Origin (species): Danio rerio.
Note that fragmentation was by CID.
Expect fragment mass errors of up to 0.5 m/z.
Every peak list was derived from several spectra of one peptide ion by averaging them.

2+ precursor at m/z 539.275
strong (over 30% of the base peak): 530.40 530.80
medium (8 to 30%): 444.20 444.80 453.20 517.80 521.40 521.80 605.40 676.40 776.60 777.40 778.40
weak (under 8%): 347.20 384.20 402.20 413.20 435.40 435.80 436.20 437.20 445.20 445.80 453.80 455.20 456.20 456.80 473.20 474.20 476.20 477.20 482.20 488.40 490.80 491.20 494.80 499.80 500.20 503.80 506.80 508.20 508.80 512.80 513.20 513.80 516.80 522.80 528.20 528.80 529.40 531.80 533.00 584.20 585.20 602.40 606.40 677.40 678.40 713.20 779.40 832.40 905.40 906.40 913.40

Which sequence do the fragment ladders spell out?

The precursor, m/z 539.275 with charge state 2+, has neutral mass 1076.535 Da.

Reading from the C-terminal end, the y series starts at water plus a proton (19.018):
y 347.20: +328.18 = a gap, left open
y 476.20: +129.00 = E
y 605.40: +129.20 = E
y 676.40: +71.00 = A
y 777.40: +101.00 = T
y 905.40: +128.00 = K/Q
Subtract the last y ion from the whole peptide (MH+): 172.14 = possibly A + T, or D + G

From a start of one proton (1.007), the b ions read from the N-terminal end:
b 402.20: +401.19 = a gap, left open
b 473.20: +71.00 = A
b 832.40: +359.20 = a gap, left open
Remaining mass between the last b ion and MH+ - H2O: 227.13 = possibly A + R, or K/Q + V, or L/I + N

Joining the ladders at b 832.40 and y 347.20: 101.05 = T

The steps fix {172.14}(K/Q)TAEET{227.13}, where a mass stands for residues that they leave open.

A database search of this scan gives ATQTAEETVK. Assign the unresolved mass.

172.14 Da is AT, whose residues add up to 172.085.
227.13 Da is VK, whose residues add up to 227.163.
Calculated mass 1076.535 Da; observed 1076.535 Da.

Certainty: high, 99%
Peak identities:
347.20,y3
384.20,b4-H2O
402.20,b4
444.20,y8-H2O++
453.20,y8++
455.20,b5-H2O
473.20,b5
474.20,b5 iso1
476.20,y4
477.20,y4 iso1
530.40,parent-H2O++
605.40,y5
606.40,y5 iso1
676.40,y6
677.40,y6 iso1
777.40,y7
778.40,y7 iso1
832.40,b8
905.40,y8
906.40,y8 iso1
913.40,b9-H2O